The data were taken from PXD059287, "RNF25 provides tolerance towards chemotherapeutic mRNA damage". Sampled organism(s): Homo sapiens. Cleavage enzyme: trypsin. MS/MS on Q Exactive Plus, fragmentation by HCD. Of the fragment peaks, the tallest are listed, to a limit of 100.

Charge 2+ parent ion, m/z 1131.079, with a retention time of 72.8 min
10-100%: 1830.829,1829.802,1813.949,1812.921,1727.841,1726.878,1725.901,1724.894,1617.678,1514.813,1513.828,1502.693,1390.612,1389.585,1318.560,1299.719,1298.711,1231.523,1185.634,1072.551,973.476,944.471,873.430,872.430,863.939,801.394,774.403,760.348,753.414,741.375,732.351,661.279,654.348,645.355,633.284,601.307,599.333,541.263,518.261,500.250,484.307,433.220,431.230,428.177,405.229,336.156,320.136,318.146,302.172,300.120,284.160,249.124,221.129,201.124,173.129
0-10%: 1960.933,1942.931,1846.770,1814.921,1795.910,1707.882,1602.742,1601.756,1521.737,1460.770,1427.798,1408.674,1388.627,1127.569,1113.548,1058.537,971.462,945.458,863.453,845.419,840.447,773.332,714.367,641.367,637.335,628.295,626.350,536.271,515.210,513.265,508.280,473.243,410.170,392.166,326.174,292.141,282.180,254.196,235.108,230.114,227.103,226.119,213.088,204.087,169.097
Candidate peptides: {"SLTFSPDSQLLVTASDDGYIK(+4.03)": "confident"}
Modified residues: a SILAC label on K21 | Chemical formula: C100H153[2H]4N23O36 | Calculated monoisotopic mass: 2260.1413 Da | Explained intensity: 44% | Bond coverage: 14 of 20 | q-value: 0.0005 | From protein: Superkiller complex protein 8 (SKIC8, Q9GZS3) | Species: Homo sapiens | Precursor neutral mass: 2260.143 Da | Stretches of unproven order: S1-L2, P6-D7, S8-Q9, G18-K21
Labelled peaks:
y4 484.307
y5 599.333
y6 714.367
y7 801.394
y8 872.430
y9 973.476
y10 1072.551
y11 1185.634
y12 1298.711
y14 1513.828
y16 1725.901
y16++ 863.453
y17 1812.921
b2 201.124
b3 302.172
b5 536.271
b14 1460.770
y16-H2O 1707.882
y17-NH3 1795.910
y18-NH3 1942.931
b3-H2O 284.160
b4-H2O 431.230
b5-H2O 518.261
a2 173.129
a5 508.280
int. SPD 300.120
int. TFS-H2O 318.146
int. TFS 336.156
int. PDSQ 428.177
int. PDSQL 541.263
int. PDSQLL 654.348
y12 M+1 1299.719